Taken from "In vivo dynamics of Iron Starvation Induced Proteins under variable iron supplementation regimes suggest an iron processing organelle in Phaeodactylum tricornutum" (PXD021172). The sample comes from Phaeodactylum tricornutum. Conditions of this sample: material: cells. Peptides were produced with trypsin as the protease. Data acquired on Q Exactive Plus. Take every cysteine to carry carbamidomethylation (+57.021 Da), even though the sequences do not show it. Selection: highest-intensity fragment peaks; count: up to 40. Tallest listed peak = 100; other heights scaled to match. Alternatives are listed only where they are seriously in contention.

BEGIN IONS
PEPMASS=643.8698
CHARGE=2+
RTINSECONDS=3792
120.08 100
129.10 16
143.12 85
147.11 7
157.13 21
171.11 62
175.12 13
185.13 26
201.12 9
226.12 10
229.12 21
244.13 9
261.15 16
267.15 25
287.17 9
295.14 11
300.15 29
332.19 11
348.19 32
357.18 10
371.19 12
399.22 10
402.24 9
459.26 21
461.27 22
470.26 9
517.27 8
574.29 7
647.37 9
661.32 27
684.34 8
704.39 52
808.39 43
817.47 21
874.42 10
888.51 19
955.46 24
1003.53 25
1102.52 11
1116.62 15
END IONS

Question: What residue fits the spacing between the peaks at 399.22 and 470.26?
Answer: The gap is 71.04, which matches alanine (A), residue mass 71.04.

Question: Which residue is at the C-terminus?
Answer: It is lysine (K).

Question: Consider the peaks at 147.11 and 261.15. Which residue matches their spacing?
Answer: The match is asparagine (N): gap 114.04, residue mass 114.04.

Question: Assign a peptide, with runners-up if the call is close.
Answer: AVLDALGSVLSNK
Probability: 99%

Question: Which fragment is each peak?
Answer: y1 147.11 | y2 261.15 | y3 348.19 | y4 461.27 | y6 647.37 | y7 704.39 | y8 817.47 | y9 888.51 | y10 1003.53 | y11 1116.62 | b2 171.11 | b4 399.22 | b5 470.26 | y1-H2O 129.10 | y2-NH3 244.13 | a2 143.12 | internal AL-CO 157.13 | internal AL 185.13 | internal LS 201.12 | internal LD 229.12 | internal LDA 300.15 | internal DALG 357.18
Looks chimeric with: KNAPCIIFIDEIDAVGR, 3+, precursor 644.34. Ions: y1 175.12 | y4 402.24 | y5 517.27 | b6 684.34 | y8 874.42